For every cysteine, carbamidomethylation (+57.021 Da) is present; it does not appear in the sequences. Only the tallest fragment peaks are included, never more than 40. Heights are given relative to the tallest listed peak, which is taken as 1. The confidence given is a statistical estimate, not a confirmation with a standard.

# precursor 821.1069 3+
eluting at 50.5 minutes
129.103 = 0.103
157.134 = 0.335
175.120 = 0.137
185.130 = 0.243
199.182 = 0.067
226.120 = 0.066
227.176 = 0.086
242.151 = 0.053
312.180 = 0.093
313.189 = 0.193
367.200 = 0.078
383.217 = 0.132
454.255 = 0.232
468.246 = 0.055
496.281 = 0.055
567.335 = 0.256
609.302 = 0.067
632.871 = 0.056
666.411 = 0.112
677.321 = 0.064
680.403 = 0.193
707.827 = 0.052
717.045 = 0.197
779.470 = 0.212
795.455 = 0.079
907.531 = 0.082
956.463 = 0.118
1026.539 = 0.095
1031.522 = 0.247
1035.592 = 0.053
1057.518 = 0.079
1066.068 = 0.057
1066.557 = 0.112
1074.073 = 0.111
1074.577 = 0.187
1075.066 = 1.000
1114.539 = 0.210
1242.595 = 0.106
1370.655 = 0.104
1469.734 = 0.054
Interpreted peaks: y1 (175.120); y2 (312.180); y3 (383.217); y4 (454.255); y5 (567.335); y6 (666.411); y7 (795.455); y11 (1242.595); y12 (1370.655); y13 (1469.734); y19^2 (1026.539); y20^2 (1075.066); y20^3 (717.045); b2 (185.130); b3 (313.189); y12-NH3^2 (677.321); y20-H2O^2 (1066.068); y20-NH3^2 (1066.557); a2 (157.134); internal QP (226.120); internal LQ (242.151); internal PPTA (367.200); internal PPTAT (468.246)
Match: ALQPPTATVLVQQ(deam)GTCEVIAAHR (0.90) or ALQPPTATVLVQ(deam)QGTCEVIAAHR (0.05)
Modifications: deamidation on Q13 | Elemental formula: C106H177N31O34S | Monoisotopic mass: 2460.2795 Da | Bonds covered: 13 of 22 | Order not shown by the fragments: A1-L2, P5-L10, Q13-C16

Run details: This sample is of Homo sapiens origin. Fragmentation = HCD.